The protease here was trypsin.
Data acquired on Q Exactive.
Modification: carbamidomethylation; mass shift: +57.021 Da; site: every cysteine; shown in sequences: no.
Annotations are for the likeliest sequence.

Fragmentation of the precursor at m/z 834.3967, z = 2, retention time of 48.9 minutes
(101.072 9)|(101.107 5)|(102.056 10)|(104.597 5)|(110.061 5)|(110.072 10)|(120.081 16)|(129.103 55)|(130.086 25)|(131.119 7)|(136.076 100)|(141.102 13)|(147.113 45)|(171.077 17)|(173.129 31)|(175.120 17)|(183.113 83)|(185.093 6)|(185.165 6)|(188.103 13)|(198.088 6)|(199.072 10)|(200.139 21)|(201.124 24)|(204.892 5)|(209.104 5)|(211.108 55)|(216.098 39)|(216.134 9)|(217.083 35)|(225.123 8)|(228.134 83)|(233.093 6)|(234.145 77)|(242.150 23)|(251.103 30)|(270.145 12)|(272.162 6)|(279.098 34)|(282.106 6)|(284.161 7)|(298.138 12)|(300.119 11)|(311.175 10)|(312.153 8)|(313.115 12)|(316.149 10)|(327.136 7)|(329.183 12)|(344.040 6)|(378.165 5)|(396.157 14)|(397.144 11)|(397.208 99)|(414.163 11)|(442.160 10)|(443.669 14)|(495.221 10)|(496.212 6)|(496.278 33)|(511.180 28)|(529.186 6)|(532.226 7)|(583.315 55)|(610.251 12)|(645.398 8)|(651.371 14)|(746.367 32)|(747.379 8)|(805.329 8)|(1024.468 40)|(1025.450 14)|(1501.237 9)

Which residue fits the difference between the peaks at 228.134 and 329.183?
It works out to 101.049, which fits threonine (T) (residue mass 101.048).

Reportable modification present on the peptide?
No, there is none to report.

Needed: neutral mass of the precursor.
Taking the proton mass 1.00728 off the m/z and then multiplying by 2 gives 1666.779 Da.

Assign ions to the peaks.
mz,ion
147.113,y1 +K
234.145,y2 +S
397.208,y3 +Y
496.278,y4 +V
583.315,y5 +S
746.367,y6 +Y
1024.468,y8 +DY
228.134,b2 +LN
329.183,b3 +T
129.103,y1-H2O
130.086,y1-NH3
216.134,y2-H2O
211.108,b2-NH3
311.175,b3-H2O
312.153,b3-NH3
200.139,a2
173.129,internal TV-CO
183.113,internal TV-H2O
188.103,internal NT-CO
198.088,internal NT-H2O
199.072,internal TD-H2O
201.124,internal TV
216.098,internal NT
217.083,internal TD
233.093,internal YS-H2O
251.103,internal YS
279.098,internal DY
298.138,internal DTV-H2O
316.149,internal DTV
327.136,internal YY
378.165,internal VDY
442.160,internal DYY
101.107,imm. K
136.076,imm. Y

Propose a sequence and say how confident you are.
  LNTDTVDYYSVYSK - very high

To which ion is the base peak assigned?
The peak at m/z 136.076 comes from imm. Y, that is, the immonium ion of tyrosine.

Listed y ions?
y1, y2, y3, y4, y5, y6 and y8.

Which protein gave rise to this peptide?
DUF4468 domain-containing protein (HMPREF9195_01482, A0AA87TES8, Treponema medium), residues 131 to 144.

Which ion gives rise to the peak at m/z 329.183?
At m/z 329.183: b3, corresponding to the first 3 residues (LNT), charge 1+.